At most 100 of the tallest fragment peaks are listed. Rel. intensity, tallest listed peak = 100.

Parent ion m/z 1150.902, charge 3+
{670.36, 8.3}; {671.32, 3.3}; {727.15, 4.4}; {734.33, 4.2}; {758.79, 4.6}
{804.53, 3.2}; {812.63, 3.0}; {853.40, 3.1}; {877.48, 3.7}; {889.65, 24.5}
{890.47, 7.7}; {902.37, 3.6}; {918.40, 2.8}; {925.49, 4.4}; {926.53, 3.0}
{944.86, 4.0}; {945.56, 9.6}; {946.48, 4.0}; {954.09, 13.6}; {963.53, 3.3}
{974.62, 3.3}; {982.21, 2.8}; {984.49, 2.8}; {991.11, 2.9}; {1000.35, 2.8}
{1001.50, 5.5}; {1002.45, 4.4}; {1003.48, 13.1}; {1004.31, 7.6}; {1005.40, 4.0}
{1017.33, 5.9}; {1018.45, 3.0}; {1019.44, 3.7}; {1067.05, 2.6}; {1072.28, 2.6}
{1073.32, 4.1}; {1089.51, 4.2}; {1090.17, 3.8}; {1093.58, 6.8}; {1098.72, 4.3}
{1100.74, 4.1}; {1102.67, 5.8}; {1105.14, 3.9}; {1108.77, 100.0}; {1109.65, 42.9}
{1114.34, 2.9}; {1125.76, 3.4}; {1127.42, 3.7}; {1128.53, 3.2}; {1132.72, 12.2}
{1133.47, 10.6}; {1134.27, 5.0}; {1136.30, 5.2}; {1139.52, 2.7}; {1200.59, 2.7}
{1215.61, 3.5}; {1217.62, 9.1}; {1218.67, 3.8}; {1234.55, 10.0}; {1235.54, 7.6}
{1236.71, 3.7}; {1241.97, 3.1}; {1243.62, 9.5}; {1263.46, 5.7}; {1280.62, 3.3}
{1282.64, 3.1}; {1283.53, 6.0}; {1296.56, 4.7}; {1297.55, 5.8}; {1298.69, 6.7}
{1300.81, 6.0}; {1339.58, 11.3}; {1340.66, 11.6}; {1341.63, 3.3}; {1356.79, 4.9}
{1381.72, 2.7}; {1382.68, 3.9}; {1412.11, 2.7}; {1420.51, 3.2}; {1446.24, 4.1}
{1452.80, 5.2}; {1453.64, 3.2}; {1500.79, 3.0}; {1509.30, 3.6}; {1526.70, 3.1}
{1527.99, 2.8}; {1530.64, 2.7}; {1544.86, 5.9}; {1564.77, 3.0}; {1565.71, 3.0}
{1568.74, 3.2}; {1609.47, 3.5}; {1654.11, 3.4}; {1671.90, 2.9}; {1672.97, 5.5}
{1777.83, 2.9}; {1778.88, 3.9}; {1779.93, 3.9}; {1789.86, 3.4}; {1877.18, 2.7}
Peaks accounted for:
1127.42	y10
1339.58	y12
670.36	y12 2+
1452.80	y13
1777.83	y16
889.65	y16 2+
954.09	y17 2+
1003.48	y18 2+
1108.77	y20 2+
1243.62	y23 2+
1217.62	b11-H2O
1234.55	y23-H2O 2+ or y23-NH3 2+
1128.53	y10 isotope
1218.67	b11-H2O isotope
1340.66	y12 isotope
1453.64	y13 isotope
Best match: YASIC[+57.0215]QQN[+0.9840]GLVPIVEPEVLPDGEHDLETAQK
Conf.: tentative
Neutral mass: 3449.684 Da

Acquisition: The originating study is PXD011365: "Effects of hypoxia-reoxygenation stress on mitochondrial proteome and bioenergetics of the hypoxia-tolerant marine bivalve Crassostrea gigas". Organism of origin: Magallana gigas. Conditions of this sample: material: gill mitochondria; extract: phosphoprotein-enriched mitochondrial proteins. Digest: trypsin. Fragment m/z values are accurate only to about 0.5.